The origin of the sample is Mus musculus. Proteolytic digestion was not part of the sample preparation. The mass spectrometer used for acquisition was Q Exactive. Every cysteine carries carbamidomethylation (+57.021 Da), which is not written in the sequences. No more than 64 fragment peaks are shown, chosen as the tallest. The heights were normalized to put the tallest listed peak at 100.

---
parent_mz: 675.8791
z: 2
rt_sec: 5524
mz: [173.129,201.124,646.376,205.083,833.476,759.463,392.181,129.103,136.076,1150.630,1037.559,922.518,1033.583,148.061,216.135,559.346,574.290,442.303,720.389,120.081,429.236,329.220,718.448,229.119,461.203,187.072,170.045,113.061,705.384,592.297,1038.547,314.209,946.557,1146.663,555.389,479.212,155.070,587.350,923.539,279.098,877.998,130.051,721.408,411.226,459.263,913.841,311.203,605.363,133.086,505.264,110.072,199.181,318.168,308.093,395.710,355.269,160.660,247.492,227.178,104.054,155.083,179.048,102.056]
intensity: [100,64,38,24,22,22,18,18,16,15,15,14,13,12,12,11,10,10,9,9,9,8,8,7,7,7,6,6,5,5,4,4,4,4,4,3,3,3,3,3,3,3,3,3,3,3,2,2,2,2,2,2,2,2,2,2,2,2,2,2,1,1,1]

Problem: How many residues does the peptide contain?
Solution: A total of 12 residues.

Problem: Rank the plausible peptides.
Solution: SILDYISKLLGE
Certainty: high, 99%
Other contenders: none close

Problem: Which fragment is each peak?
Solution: imm(E) (102.056) | y1-H2O (130.051) | imm(Y) (136.076) | y1 (148.061) | a2 (173.129) | y2-H2O (187.072) | b2 (201.124) | y2 (205.083) | int SK (216.135) | int LD (229.119) | int DY (279.098) | b3 (314.209) | y3 (318.168) | int ISK (329.220) | int KLL (355.269) | int LDY (392.181) | b4-H2O (411.226) | b4 (429.236) | int ISKL (442.303) | int DYIS (479.212) | int ILDY (505.264) | y5 (559.346) | b5-H2O (574.290) | b5 (592.297) | y6 (646.376) | b6 (705.384) | y7 (759.463) | y8 (922.518) | b9 (1033.583) | y9 (1037.559) | b10 (1146.663) | y10 (1150.630)

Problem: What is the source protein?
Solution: Secretoglobin family 2B member 20 (Scgb2b20, Q9JI02), residues 101 to 112; the same sequence is also encoded elsewhere (other genes: 1).

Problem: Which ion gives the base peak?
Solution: At m/z 173.129 the ion is a2, which denotes the first 2 residues (SI), charge 1+, minus CO.